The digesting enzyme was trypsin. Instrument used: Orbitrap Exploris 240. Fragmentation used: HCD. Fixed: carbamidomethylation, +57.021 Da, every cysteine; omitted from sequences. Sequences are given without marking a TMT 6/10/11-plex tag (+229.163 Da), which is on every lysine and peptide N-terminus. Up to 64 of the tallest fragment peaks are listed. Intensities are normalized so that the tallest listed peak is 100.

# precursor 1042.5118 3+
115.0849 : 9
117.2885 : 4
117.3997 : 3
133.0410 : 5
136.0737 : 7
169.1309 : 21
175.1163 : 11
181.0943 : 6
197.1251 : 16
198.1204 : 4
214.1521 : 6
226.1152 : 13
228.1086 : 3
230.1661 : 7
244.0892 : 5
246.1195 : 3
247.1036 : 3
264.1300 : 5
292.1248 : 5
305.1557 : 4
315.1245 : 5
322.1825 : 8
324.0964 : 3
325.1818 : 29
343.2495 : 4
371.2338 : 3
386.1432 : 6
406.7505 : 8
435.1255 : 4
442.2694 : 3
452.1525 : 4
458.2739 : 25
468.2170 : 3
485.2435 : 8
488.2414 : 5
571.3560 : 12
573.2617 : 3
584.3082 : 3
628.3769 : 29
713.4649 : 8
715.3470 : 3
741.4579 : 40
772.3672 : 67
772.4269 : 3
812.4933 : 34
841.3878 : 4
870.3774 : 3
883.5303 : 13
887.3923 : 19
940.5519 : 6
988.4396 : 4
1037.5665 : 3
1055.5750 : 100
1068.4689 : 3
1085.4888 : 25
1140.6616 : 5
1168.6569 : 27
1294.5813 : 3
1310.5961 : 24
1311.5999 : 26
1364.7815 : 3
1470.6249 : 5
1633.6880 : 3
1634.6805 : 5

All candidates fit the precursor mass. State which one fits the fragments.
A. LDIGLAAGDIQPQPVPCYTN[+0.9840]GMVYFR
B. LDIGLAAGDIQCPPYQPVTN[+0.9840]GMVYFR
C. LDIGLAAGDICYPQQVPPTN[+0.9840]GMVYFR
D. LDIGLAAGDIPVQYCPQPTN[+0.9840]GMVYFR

D.

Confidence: 0.99
Peak assignments: 1055.5750: b9+; 772.3672: y6+; 741.4579: b5+; 812.4933: b6+; 325.1818: int(PVQ); 628.3769: b4+; 1168.6569: b10+; 1311.5999: y11+ M+1; 1085.4888: y9+; 458.2739: b2+; 1310.5961: y11+; 169.1309: int(PV-CO); 887.3923: y7+; 197.1251: int(PV); 226.1152: int(PQ); 883.5303: b7+; 571.3560: b3+; 175.1163: y1+; 485.2435: y3+; 713.4649: a5+; 322.1825: y2+; 136.0737: Y immonium; 230.1661: whole tag; 940.5519: b8+; 386.1432: int(CPQ); 133.0410: C(cam) immonium; 1140.6616: a10+; 1470.6249: y12+; 488.2414: int(PVQY); 244.0892: int(AGD); 1634.6805: y13+ M+1; 292.1248: int(QY); 264.1300: int(QY-CO); 315.1245: int(AAGD); 988.4396: y8+; 452.1525: int(QYC); 305.1557: y2-NH3+; 343.2495: b1+; 198.1204: int(PQ-CO); 1068.4689: y9-NH3+; 468.2170: y3-NH3+; 324.0964: int(YC); 1037.5665: b9-H2O+; 584.3082: y4+; 715.3470: y5+; 1633.6880: y13+; 1364.7815: b12+